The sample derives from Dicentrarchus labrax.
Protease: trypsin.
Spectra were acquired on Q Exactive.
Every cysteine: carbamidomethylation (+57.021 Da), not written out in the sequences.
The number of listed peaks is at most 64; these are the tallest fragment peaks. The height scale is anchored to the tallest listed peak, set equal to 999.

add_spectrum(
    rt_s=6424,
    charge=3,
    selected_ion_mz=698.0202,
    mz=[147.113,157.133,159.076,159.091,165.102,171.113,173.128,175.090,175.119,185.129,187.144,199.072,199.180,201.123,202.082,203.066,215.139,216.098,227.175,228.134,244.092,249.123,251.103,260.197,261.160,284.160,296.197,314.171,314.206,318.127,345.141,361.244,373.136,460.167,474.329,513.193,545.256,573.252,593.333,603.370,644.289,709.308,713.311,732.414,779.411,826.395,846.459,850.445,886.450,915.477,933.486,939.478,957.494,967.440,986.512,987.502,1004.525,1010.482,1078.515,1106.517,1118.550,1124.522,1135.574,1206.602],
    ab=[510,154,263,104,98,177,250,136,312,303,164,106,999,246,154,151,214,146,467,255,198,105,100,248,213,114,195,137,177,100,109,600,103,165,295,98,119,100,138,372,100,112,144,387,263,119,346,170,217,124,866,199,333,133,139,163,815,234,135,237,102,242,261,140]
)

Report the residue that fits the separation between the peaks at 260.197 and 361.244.
Taking the difference yields 101.047, in agreement with threonine (T), residue mass 101.048.

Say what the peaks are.
ion	m/z
y1	147.113
y2	260.197
y3	361.244
y4	474.329
y5	603.370
y6	732.414
y7	846.459
y8	933.486
y9	1004.525
y10	1135.574
y11	1206.602
b2	227.175
b3	314.206
b8	886.450
b9	957.494
y8-H2O	915.477
y9-H2O	986.512
y9-NH3	987.502
b3-H2O	296.197
b9-H2O	939.478
a2	199.180
internal AS	159.076
internal LS-CO	173.128
internal LT-CO	187.144
internal LS	201.123
internal SN	202.082
internal LT	215.139
internal TN	216.098
internal NE	244.092
internal TNE	345.141
internal NEE	373.136
internal TNED	460.167

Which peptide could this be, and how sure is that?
{"LLSLTNEDAMASNEELTIK": 0.99}

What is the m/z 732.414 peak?
Identity of m/z 732.414: y6 - the last 6 residues (EELTIK), charge 1+.

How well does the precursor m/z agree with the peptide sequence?
The error is -0.9 ppm, given a calculated m/z of 698.0208.

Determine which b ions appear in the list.
b2, b3, b8 and b9.

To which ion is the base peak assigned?
The annotation at m/z 199.180 is a2, which stands for the first 2 residues (LL), charge 1+, minus CO.